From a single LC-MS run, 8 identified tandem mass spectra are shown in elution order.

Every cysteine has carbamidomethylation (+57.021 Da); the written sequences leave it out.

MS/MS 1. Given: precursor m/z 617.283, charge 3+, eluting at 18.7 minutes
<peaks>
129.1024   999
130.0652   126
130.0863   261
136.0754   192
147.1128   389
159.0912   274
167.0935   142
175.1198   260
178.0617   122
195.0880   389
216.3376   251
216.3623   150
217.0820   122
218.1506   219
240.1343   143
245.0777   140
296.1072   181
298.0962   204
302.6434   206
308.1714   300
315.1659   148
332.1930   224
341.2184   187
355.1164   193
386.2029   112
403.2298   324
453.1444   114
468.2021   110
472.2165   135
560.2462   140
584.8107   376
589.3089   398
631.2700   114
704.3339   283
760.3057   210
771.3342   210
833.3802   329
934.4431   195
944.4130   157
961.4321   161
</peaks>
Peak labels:
147.1128 y1 +K
218.1506 y2 +A
332.1930 y3 +N
403.2298 y4 +A
589.3089 y5 +W
704.3339 y6 +D
833.3802 y7 +E
961.4321 y8 +Q
771.3342 y12(2+)
560.2462 y13(3+) +H
308.1714 b3 +IGH
468.2021 b4 +C
631.2700 b5 +Y
760.3057 b6 +E
129.1024 y1-H2O
130.0863 y1-NH3
315.1659 y3-NH3
386.2029 y4-NH3
944.4130 y8-NH3
472.2165 y8-H2O(2+)
167.0935 int GH-CO
195.0880 int GH
217.0820 int ED-CO
245.0777 int ED
298.0962 int HC
355.1164 int GHC
453.1444 int CYE
136.0754 immonium Y
159.0912 immonium W
Peptide matches:
1. IGHCYEKQEDWANAK at M+1 [99%]

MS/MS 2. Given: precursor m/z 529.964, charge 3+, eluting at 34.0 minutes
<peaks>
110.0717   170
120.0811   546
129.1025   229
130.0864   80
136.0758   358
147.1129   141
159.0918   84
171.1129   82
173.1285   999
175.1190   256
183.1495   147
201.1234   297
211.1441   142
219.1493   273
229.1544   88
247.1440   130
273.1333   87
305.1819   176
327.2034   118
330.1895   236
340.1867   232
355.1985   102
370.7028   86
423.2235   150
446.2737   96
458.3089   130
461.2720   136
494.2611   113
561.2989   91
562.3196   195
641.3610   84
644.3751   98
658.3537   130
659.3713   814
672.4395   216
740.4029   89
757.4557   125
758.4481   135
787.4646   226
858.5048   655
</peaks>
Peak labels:
147.1129 y1 +K
305.1819 y3 +SA
461.2720 y5 +GV
562.3196 y6 +T
659.3713 y7 +P
330.1895 y7(2+)
758.4481 y8 +V
247.1440 b2 +FV
129.1025 y1-H2O
130.0864 y1-NH3
201.1234 y2-NH3
641.3610 y7-H2O
740.4029 b7-H2O
219.1493 a2
340.1867 int PLE
355.1985 int VPTG
120.0811 immonium F
Peptide matches:
1. FVAPLETAVPTGVSAK at M+1 [90%]

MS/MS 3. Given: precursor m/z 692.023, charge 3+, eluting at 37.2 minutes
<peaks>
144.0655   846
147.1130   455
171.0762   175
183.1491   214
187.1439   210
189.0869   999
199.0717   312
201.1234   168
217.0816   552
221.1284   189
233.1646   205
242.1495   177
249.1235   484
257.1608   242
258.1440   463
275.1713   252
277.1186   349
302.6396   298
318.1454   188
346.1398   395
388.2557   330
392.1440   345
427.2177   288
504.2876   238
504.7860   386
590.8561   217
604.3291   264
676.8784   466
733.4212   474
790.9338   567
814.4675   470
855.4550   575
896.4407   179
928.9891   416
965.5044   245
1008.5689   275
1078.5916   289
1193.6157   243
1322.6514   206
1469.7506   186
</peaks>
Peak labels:
147.1130 y1 +K
275.1713 y2 +Q
388.2557 y3 +L
604.3291 y5 +TD
814.4675 y7 +PI
590.8561 y10(2+) +RPL
676.8784 y12(2+) +GD
733.4212 y13(2+) +L
790.9338 y14(2+) +D
855.4550 y15(2+) +E
928.9891 y16(2+) +F
217.0816 b2 +DT
257.1608 y2-H2O
258.1440 y2-NH3
504.2876 y9-NH3(2+)
199.0717 b2-H2O
346.1398 b3-H2O
189.0869 a2
221.1284 int TF-CO
242.1495 int LQ
249.1235 int TF
277.1186 int FE
392.1440 int FED
427.2177 int PITD
504.7860 y9-NH3(2+) M+1
Peptide matches:
1. DTFEDLGDRPLPITDLQK at M+1 [99%]

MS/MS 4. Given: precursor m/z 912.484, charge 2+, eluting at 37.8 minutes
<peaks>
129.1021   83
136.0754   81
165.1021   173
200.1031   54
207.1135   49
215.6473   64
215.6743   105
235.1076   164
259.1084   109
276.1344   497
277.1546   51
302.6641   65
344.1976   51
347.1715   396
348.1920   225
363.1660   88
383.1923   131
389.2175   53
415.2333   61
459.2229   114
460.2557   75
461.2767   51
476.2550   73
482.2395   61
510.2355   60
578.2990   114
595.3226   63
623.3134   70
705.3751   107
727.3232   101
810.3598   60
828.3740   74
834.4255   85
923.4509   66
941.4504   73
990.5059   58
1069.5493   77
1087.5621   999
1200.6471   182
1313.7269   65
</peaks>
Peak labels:
705.3751 y6
834.4255 y7 +E
990.5059 y9 +GV
1087.5621 y10 +P
1200.6471 y11 +L
1313.7269 y12 +L
276.1344 b2 +FQ
347.1715 b3 +A
510.2355 b4 +Y
623.3134 b5 +L
129.1021 y1-H2O
1069.5493 y10-H2O
259.1084 b2-NH3
482.2395 a4
595.3226 a5
200.1031 int QA
207.1135 int AY-CO
235.1076 int AY
277.1546 int YL
348.1920 int AYL
363.1660 int QAY
383.1923 int PGVE
461.2767 int AYLL
136.0754 immonium Y
Peptide matches:
1. FQAYLLPGVESQETLK at M+1 [99%]

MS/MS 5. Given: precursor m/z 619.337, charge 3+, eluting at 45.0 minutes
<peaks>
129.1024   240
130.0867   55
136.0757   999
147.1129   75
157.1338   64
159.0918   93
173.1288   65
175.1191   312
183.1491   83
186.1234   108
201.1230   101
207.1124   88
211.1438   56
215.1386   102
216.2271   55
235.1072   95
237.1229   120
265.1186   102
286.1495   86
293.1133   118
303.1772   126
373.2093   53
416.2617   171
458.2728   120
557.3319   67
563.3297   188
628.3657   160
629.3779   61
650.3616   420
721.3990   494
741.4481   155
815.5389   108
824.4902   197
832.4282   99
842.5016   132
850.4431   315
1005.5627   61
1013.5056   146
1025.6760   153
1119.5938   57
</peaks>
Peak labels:
175.1191 y1 +R
303.1772 y2 +Q
416.2617 y3 +L
563.3297 y4 +F
650.3616 y5 +S
721.3990 y6 +A
850.4431 y7 +E
1013.5056 y8 +Y
557.3319 b5
628.3657 b6 +A
741.4481 b7 +L
842.5016 b8 +T
1005.5627 b9 +Y
286.1495 y2-NH3
832.4282 y7-H2O
824.4902 b8-H2O
173.1288 int SI-CO
201.1230 int SI
207.1124 int SF-CO
215.1386 int LT
235.1072 int SF
237.1229 int TY-CO
265.1186 int TY
293.1133 int YE
136.0757 immonium Y
Peptide matches:
1. KSIIDALTYEASFLQR at M+1 [99%]

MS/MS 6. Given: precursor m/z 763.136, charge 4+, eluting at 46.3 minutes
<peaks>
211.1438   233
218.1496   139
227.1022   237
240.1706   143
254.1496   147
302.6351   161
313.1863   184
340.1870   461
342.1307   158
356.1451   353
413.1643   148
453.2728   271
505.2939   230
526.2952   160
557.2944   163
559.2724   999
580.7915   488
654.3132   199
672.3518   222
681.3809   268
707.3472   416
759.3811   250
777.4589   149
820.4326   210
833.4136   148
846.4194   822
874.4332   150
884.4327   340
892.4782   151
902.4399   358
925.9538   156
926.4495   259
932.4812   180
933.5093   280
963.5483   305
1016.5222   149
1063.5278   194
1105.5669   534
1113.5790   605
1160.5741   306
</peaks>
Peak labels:
218.1496 y2 +AK
559.2724 y5 +PDE
672.3518 y6 +L
759.3811 y7 +S
846.4194 y8 +S
1016.5222 y10 +GI
1113.5790 y11 +P
557.2944 y11(2+)
313.1863 b3 +AQL
526.2952 b6 +AAA
833.4136 b9 +YSG
932.4812 b10 +V
254.1496 int GVP
340.1870 int PLE
342.1307 int PDE
413.1643 int PDEA
453.2728 int PLEL
681.3809 int PLELVE
Peptide matches:
1. AQLAAAYSGVPLELVEYCPGISSLPDEAK at M+1 [90%]

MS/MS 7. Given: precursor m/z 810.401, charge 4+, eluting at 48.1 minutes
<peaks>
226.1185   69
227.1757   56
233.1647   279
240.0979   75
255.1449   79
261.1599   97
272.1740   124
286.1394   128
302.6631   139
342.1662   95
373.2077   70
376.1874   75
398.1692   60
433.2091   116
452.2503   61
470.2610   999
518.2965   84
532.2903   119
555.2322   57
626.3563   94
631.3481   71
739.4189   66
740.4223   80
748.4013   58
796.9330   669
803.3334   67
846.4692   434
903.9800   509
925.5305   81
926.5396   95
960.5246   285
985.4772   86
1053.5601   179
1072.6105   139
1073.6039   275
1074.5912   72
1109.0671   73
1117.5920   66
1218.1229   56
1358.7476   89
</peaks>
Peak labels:
272.1740 y2 +PR
985.4772 y8
748.4013 y12(2+)
796.9330 y13(2+) +P
846.4692 y14(2+) +V
903.9800 y15(2+) +D
960.5246 y16(2+) +L
1053.5601 y17(2+) +W
1117.5920 y18(2+) +Q
803.3334 b8
255.1449 y2-NH3
1109.0671 y18-NH3(2+)
398.1692 b4-H2O
226.1185 int PQ
227.1757 int LI
Peptide matches:
1. NATEAMNAAEQWLDVPQLIRPEEMINPR at M+2 [85%]

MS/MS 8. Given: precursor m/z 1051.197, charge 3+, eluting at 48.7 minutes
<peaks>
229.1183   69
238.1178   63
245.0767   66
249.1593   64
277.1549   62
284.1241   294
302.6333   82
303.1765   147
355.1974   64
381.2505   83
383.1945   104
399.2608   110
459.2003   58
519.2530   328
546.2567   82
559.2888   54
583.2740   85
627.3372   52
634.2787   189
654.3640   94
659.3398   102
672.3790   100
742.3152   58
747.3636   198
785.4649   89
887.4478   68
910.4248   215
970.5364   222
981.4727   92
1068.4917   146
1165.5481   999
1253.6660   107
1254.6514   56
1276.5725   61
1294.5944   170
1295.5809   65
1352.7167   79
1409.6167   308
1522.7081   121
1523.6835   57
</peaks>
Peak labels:
303.1765 y2 +QR
519.2530 y4 +SE
634.2787 y5 +D
747.3636 y6 +L
910.4248 y7 +Y
981.4727 y8 +A
1068.4917 y9 +S
1165.5481 y10 +P
583.2740 y10(2+)
1294.5944 y11 +E
1409.6167 y12 +D
1522.7081 y13 +I
399.2608 b4
672.3790 b6 +LC
785.4649 b7 +L
970.5364 b9 +GQ
1253.6660 b12 +PAD
1352.7167 b13 +V
1276.5725 y11-H2O
381.2505 b4-H2O
654.3640 b6-H2O
229.1183 int ID
245.0767 int DE
249.1593 int YL-CO
277.1549 int YL
284.1241 int PAD
383.1945 int PADV
459.2003 int CLGQ
546.2567 int PADVY
659.3398 int PADVYL
Peptide matches:
1. LAITLCLGQPADVYLIDEPSAYLDSEQR at M+1 [99%]

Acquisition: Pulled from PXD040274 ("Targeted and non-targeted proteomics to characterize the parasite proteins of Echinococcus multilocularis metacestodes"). Organism of origin: Echinococcus multilocularis. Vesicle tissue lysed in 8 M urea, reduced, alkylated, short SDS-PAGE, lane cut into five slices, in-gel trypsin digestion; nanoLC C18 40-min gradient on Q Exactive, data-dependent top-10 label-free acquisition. Recorded for this sample: material: metacestode vesicle tissue; method: nanoLC C18, Q Exactive, data-dependent label-free. Digest: trypsin. The fragmentation method was HCD.